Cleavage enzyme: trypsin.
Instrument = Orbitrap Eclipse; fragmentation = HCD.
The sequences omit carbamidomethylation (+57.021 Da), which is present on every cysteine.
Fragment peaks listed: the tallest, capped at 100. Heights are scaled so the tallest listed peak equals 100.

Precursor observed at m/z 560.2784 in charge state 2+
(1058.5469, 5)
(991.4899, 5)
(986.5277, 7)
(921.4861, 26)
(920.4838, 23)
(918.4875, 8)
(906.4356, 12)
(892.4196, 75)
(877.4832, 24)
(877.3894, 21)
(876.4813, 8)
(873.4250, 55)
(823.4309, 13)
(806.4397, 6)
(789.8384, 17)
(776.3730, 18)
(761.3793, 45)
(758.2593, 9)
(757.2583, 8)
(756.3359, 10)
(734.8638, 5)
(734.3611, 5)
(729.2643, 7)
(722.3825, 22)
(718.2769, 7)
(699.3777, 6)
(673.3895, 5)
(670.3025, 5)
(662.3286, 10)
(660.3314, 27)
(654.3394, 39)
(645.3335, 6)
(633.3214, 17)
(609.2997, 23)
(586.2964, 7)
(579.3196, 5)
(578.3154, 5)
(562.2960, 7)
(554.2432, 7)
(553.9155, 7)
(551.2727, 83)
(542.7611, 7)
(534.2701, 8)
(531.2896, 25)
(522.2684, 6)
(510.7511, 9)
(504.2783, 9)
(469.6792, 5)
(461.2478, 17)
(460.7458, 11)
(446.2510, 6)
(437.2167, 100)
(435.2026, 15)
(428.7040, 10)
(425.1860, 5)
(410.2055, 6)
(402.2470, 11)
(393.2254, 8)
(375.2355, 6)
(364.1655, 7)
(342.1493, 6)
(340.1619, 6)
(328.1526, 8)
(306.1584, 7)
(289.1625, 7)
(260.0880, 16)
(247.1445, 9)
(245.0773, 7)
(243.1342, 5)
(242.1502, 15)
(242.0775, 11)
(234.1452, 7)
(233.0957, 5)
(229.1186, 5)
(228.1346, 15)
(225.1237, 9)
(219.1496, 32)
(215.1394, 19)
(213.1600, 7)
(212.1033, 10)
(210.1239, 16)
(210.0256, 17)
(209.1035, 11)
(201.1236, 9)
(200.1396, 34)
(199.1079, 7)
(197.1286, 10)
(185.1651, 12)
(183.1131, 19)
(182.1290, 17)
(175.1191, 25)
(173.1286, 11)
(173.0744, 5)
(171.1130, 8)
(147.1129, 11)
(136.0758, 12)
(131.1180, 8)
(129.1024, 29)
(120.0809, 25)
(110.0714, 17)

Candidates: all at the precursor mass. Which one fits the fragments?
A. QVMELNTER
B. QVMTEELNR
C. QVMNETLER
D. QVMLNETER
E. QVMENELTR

Answer: B

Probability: 99%
What each peak is: 175.1191 y1 | 200.1396 a2 | 210.1239 b2-H2O | 228.1346 b2 | 289.1625 y2 | 342.1493 b3-NH3 | 402.2470 y3 | 531.2896 y4 | 551.2727 parent-H2O^2+ | 660.3314 y5 | 761.3793 y6 | 892.4196 y7 | 991.4899 y8